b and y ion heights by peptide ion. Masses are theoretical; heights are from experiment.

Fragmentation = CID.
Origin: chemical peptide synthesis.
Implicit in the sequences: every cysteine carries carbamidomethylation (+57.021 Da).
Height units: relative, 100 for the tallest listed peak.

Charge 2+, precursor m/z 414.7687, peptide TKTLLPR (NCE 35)
175.12, 1 [y1] | 222.64, 1 [b4^2+] | 230.15, 39 [b2] | 272.17, 7 [y2] |
331.20, 7 [b3] | 364.24, 4 [y6^2+] | 385.26, 9 [y3] | 444.28, 3 [b4] |
498.34, 21 [y4] | 557.37, 4 [b5] | 599.39, 100 [y5] | 654.42, 1 [b6] |
727.48, 1 [y6]

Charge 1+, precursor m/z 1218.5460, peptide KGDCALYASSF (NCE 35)
340.15, 1 [y3] | 411.19, 1 [y4] | 461.18, 2 [b4] | 532.22, 11 [b5] |
574.25, 3 [y5] | 645.30, 37 [b6] | 687.33, 2 [y6] | 758.37, 1 [y7] |
808.37, 73 [b7] | 879.40, 100 [b8] | 918.40, 7 [y8] | 966.43, 66 [b9] |
1033.43, 1 [y9] | 1053.47, 61 [b10] | 1090.45, 4 [y10]

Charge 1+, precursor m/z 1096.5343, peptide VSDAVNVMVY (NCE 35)
302.13, 1 [b3] | 373.17, 1 [b4] | 412.19, 1 [y3] | 472.24, 2 [b5] |
511.26, 1 [y4] | 586.28, 10 [b6] | 625.30, 3 [y5] | 685.35, 25 [b7] |
724.37, 1 [y6] | 795.41, 1 [y7] | 816.39, 47 [b8] | 910.43, 1 [y8] |
915.46, 100 [b9] | 997.47, 1 [y9]

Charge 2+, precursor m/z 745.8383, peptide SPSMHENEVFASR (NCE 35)
262.15, 4 [y2] | 272.12, 4 [b3] | 333.19, 14 [y3] | 335.14, 1 [b6^2+] |
392.16, 1 [b7^2+] | 403.16, 4 [b4] | 476.23, 1 [y8^2+] | 480.26, 35 [y4] |
506.21, 1 [b9^2+] | 540.22, 15 [b5] | 544.76, 74 [y9^2+] | 579.32, 28 [y5] |
610.28, 65 [y10^2+] | 615.27, 3 [b11^2+] | 653.80, 100 [y11^2+] | 658.78, 3 [b12^2+] |
669.27, 20 [b6] | 702.32, 35 [y12^2+] | 708.37, 14 [y6] | 783.31, 6 [b7] |
822.41, 61 [y7] | 912.35, 15 [b8] | 951.45, 92 [y8] | 1011.42, 19 [b9] |
1088.51, 86 [y9] | 1158.49, 14 [b10] | 1219.55, 20 [y10] | 1229.53, 8 [b11] |
1306.58, 13 [y11] | 1316.56, 5 [b12] | 1403.64, 1 [y12]

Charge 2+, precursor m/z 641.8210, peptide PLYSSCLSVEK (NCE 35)
211.14, 17 [b2] | 276.16, 3 [y2] | 288.17, 1 [y5^2+] | 368.19, 1 [y6^2+] |
374.21, 11 [b3] | 375.22, 5 [y3] | 411.70, 1 [y7^2+] | 461.24, 6 [b4] |
462.26, 12 [y4] | 536.75, 3 [y9^2+] | 548.27, 2 [b5] | 575.34, 5 [y5] |
593.29, 2 [y10^2+] | 708.30, 1 [b6] | 735.37, 10 [y6] | 821.39, 4 [b7] |
822.40, 22 [y7] | 908.42, 3 [b8] | 909.43, 49 [y8] | 1007.49, 2 [b9] |
1072.50, 100 [y9] | 1136.53, 4 [b10] | 1185.58, 9 [y10]

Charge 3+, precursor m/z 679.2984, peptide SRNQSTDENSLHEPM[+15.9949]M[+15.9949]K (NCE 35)
221.10, 1 [y3^2+] | 244.14, 2 [b2] | 287.14, 1 [b5^2+] | 294.15, 4 [y2] |
337.66, 1 [b6^2+] | 358.18, 1 [b3] | 395.18, 2 [b7^2+] | 402.67, 16 [y6^2+] |
441.18, 3 [y3] | 459.21, 7 [y7^2+] | 459.70, 7 [b8^2+] | 486.24, 6 [b4] |
502.73, 3 [y8^2+] | 516.72, 4 [b9^2+] | 538.24, 49 [y4] | 559.75, 28 [y9^2+] |
560.24, 28 [b10^2+] | 573.27, 4 [b5] | 616.78, 9 [b11^2+] | 624.27, 35 [y10^2+] |
667.28, 33 [y5] | 674.32, 2 [b6] | 681.79, 1 [y11^2+] | 685.31, 19 [b12^2+] |
732.31, 3 [y12^2+] | 749.83, 100 [b13^2+] | 775.83, 2 [y13^2+] | 789.35, 48 [b7] |
804.34, 34 [y6] | 839.86, 6 [y14^2+] | 871.87, 20 [b15^2+] | 896.88, 7 [y15^2+] |
917.42, 4 [y7] | 918.39, 23 [b8] | 945.39, 15 [b16^2+] | 1004.45, 3 [y8] |
1032.43, 6 [b9] | 1118.50, 1 [y9] | 1119.47, 8 [b10] | 1232.55, 25 [b11] |
1362.57, 1 [y11] | 1369.61, 1 [b12] | 1463.61, 1 [y12] | 1498.65, 2 [b13]

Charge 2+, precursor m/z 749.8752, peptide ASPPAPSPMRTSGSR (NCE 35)
256.13, 1 [b3] | 262.15, 2 [y2] | 319.17, 1 [y3] | 353.18, 1 [b4] |
406.20, 4 [y4] | 424.22, 2 [b5] | 446.23, 2 [y8^2+] | 507.25, 5 [y5] |
521.27, 1 [b6] | 538.27, 7 [y10^2+] | 547.28, 1 [b11^2+] | 573.79, 2 [y11^2+] |
608.30, 1 [b7] | 619.30, 1 [b13^2+] | 622.31, 5 [y12^2+] | 662.82, 100 [b14^2+] |
663.35, 11 [y6] | 670.84, 90 [y13^2+] | 705.36, 8 [b8] | 714.36, 10 [y14^2+] |
794.39, 1 [y7] | 836.40, 1 [b9] | 891.45, 2 [y8] | 978.48, 2 [y9] |
992.50, 3 [b10] | 1075.53, 6 [y10] | 1093.55, 1 [b11] | 1146.57, 1 [y11] |
1180.58, 1 [b12] | 1237.60, 2 [b13] | 1243.62, 2 [y12] | 1324.63, 7 [b14] |
1340.67, 1 [y13]

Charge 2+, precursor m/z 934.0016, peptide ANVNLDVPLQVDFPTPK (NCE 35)
285.16, 1 [b3] | 345.21, 1 [y3] | 399.20, 1 [b4] | 442.27, 3 [y4] |
466.25, 1 [y8^2+] | 512.28, 4 [b5] | 571.32, 1 [y10^2+] | 589.33, 4 [y5] |
620.85, 1 [y11^2+] | 627.31, 4 [b6] | 678.36, 1 [y12^2+] | 704.36, 6 [y6] |
726.38, 24 [b7] | 734.91, 1 [y13^2+] | 791.93, 1 [y14^2+] | 803.43, 5 [y7] |
823.43, 1 [b8] | 841.46, 2 [y15^2+] | 898.48, 1 [y16^2+] | 931.49, 1 [y8] |
936.51, 1 [b9] | 1044.57, 1 [y9] | 1064.57, 2 [b10] | 1141.63, 100 [y10] |
1163.64, 4 [b11] | 1240.69, 14 [y11] | 1278.67, 3 [b12] | 1355.72, 21 [y12] |
1425.74, 4 [b13] | 1468.80, 4 [y13] | 1522.79, 1 [b14] | 1582.85, 2 [y14] |
1623.84, 2 [b15] | 1681.92, 1 [y15] | 1720.89, 1 [b16]

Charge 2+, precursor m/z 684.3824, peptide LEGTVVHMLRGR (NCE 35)
232.14, 3 [y2] | 243.13, 3 [b2] | 300.16, 2 [b3] | 385.22, 4 [y6^2+] |
388.24, 1 [y3] | 401.20, 2 [b4] | 434.22, 1 [b8^2+] | 434.75, 5 [y7^2+] |
484.28, 8 [y8^2+] | 500.27, 2 [b5] | 501.33, 4 [y4] | 534.81, 3 [y9^2+] |
563.32, 100 [y10^2+] | 568.82, 2 [b10^2+] | 597.33, 5 [b11^2+] | 599.34, 4 [b6] |
627.84, 7 [y11^2+] | 632.37, 7 [y5] | 736.40, 5 [b7] | 769.42, 10 [y6] |
867.44, 4 [b8] | 868.49, 5 [y7] | 967.56, 1 [y8] | 980.52, 3 [b9] |
1068.61, 1 [y9] | 1125.63, 2 [y10] | 1136.62, 4 [b10] | 1193.65, 6 [b11] |
1254.67, 1 [y11]

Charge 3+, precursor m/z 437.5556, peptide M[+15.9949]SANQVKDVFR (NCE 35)
175.12, 6 [y1] | 211.13, 2 [y3^2+] | 235.07, 14 [b2] | 268.64, 3 [y4^2+] |
306.11, 3 [b3] | 322.19, 33 [y2] | 332.69, 35 [y5^2+] | 388.19, 3 [b7^2+] |
420.15, 7 [b4] | 421.26, 18 [y3] | 445.71, 2 [b8^2+] | 446.26, 8 [y7^2+] |
495.24, 3 [b9^2+] | 503.28, 59 [y8^2+] | 536.28, 45 [y4] | 538.80, 76 [y9^2+] |
548.21, 5 [b5] | 568.77, 1 [b10^2+] | 582.31, 100 [y10^2+] | 647.28, 4 [b6] |
664.38, 10 [y5] | 763.45, 3 [y6] | 775.38, 1 [b7] | 890.40, 1 [b8] |
891.50, 1 [y7] | 989.47, 1 [b9]

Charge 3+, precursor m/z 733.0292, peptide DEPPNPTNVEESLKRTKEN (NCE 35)
245.08, 12 [b2] | 246.13, 2 [y4^2+] | 262.10, 17 [y2] | 324.18, 2 [y5^2+] |
342.13, 4 [b3] | 388.22, 1 [y6^2+] | 390.20, 1 [y3] | 439.18, 1 [b4] |
488.28, 5 [y8^2+] | 491.25, 1 [y4] | 553.23, 13 [b5] | 617.33, 4 [y10^2+] |
647.35, 3 [y5] | 650.28, 8 [b6] | 723.88, 47 [y12^2+] | 751.33, 1 [b7] |
774.40, 1 [y13^2+] | 775.44, 2 [y6] | 775.87, 2 [b14^2+] | 822.93, 41 [y14^2+] |
879.95, 8 [y15^2+] | 888.53, 2 [y7] | 904.44, 3 [b16^2+] | 928.48, 85 [y16^2+] |
964.44, 1 [b9] | 968.49, 5 [b17^2+] | 975.56, 1 [y8] | 977.01, 100 [y17^2+] |
1033.01, 1 [b18^2+] | 1041.53, 1 [y18^2+] | 1093.48, 3 [b10] | 1104.60, 1 [y9] |
1222.52, 1 [b11] | 1233.64, 1 [y10] | 1309.55, 1 [b12] | 1332.71, 1 [y11]

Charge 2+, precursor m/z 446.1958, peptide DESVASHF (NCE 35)
166.09, 15 [y1] | 231.11, 2 [y4^2+] | 245.08, 69 [b2] | 303.15, 7 [y2] |
332.11, 18 [b3] | 363.66, 13 [b7^2+] | 388.68, 2 [y7^2+] | 390.18, 19 [y3] |
431.18, 21 [b4] | 461.21, 76 [y4] | 502.21, 9 [b5] | 560.28, 27 [y5] |
647.31, 100 [y6] | 726.31, 17 [b7] | 776.36, 1 [y7]